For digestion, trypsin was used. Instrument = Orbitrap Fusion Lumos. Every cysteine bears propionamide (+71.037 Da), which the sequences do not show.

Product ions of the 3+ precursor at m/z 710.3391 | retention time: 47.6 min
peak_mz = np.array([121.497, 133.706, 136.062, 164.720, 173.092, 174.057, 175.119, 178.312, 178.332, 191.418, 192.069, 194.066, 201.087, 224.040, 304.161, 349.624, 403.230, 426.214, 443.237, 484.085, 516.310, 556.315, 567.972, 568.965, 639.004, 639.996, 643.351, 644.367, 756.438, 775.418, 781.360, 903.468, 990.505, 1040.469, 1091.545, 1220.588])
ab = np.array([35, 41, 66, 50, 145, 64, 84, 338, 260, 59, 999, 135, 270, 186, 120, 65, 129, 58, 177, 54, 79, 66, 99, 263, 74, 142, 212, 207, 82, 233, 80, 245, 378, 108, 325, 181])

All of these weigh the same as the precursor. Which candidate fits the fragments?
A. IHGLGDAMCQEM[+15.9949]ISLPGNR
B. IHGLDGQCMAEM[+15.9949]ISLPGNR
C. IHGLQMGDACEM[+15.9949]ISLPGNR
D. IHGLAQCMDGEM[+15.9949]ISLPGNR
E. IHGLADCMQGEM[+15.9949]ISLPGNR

The answer is E, IHGLADCMQGEM[+15.9949]ISLPGNR.

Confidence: firm, 98%
Peak annotations: 175.119 -> y1; 304.161 -> b6++; 426.214 -> y4-NH3; 443.237 -> y4; 556.315 -> y5; 643.351 -> y6; 756.438 -> y7; 781.360 -> b7; 903.468 -> y8; 1040.469 -> b9
Another precursor seems to contribute: AEETSQMQLVER [z=2] - 201.087 -> b2; 403.230 -> y3; 516.310 -> y4; 644.367 -> y5; 990.505 -> y8; 1091.545 -> y9; 1220.588 -> y10